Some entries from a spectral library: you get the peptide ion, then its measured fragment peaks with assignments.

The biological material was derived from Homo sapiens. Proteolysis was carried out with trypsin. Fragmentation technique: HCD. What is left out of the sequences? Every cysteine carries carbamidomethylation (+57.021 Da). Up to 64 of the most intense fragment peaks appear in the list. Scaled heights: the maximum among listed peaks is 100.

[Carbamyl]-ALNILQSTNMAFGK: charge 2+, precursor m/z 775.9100
<pre>
120.081;33.58 imm F
123.081;21.39
125.060;5.38
129.102;23.15 y1-H2O
130.087;5.71 y1-NH3
133.086;19.01
136.076;8.40
137.096;5.14
139.075;5.47
147.113;10.70 y1
155.107;7.55
157.097;6.96
169.086;22.05
169.133;5.32
173.129;4.47
175.119;9.84
183.113;5.32
185.128;8.07
186.125;4.95 y2-H2O
187.145;8.44
197.116;8.15
200.140;22.05 a2
201.124;12.37
204.134;24.95 y2
215.139;5.26
227.175;5.04 internal-IL
228.134;88.86 b2
242.150;5.27 internal-LQ
297.158;4.94
299.172;24.82
314.181;5.66 a3
341.219;19.85 internal-LNI
342.176;100.00 b3
351.204;27.58 y3
353.092;6.38
400.179;8.25
422.239;23.33 y4
427.264;11.45 a4
455.261;48.16 b4
492.986;5.41
501.646;5.71
505.211;6.11
553.283;9.06 y5
588.372;6.43
608.273;7.28
667.329;7.42 y6
746.358;6.92
758.362;7.22
768.371;11.84 y7
773.466;7.03
792.435;7.32
824.492;8.51
855.394;54.54 y8
920.503;7.41
966.436;37.06 y9-NH3
983.457;54.02 y9
1050.665;8.23
1051.649;9.35
1079.516;8.86 y10-NH3
1096.539;94.20 y10
1098.566;7.37
1209.623;8.97 y11
1273.656;7.12
1289.691;7.56
</pre>
Est. probability: 90%

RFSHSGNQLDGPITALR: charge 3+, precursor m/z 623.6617
<pre>
110.071;23.03 imm H
120.081;13.24 imm F
127.087;11.06 internal-GP-CO
129.102;20.00
130.086;11.96
133.043;10.69
136.076;9.70
147.113;16.49
155.082;13.44 internal-GP
169.097;6.54
175.119;33.06 y1
183.149;11.74
197.092;7.77
201.123;8.11 internal-LD-CO
214.119;26.39
223.108;16.92
226.082;7.46
226.119;6.56
227.067;10.16
229.118;13.29 internal-LD
242.150;7.99 internal-QL
245.077;27.64
251.103;7.39
288.204;9.43 y2
298.139;8.92
344.145;11.58
359.241;9.16 y3
364.186;14.18
368.229;9.40
391.209;10.50 b3
393.687;10.66 b7++
402.200;14.09
443.261;6.97 y4-NH3
455.177;7.13
457.715;15.49 b8++
460.287;35.42 y4
472.286;11.87
500.274;11.57 a4
512.229;11.71
528.268;31.84 b4
561.314;7.45
573.372;15.72 y5
601.331;10.85
615.302;7.89 b5
625.314;12.12
670.423;27.88 y6
672.321;7.53 b6
672.366;33.47
727.446;100.00 y7
758.372;6.95 a7
771.437;16.25
772.438;19.04
786.364;24.85 b7
824.465;8.42 y8-H2O
842.472;87.70 y8
854.385;7.40
901.481;25.15
914.424;13.76 b8
955.556;32.15 y9
965.540;8.18
1066.589;8.12 y10-NH3
1129.446;9.30
1142.539;7.07 b10
1184.541;7.55
</pre>
Est. probability: 99%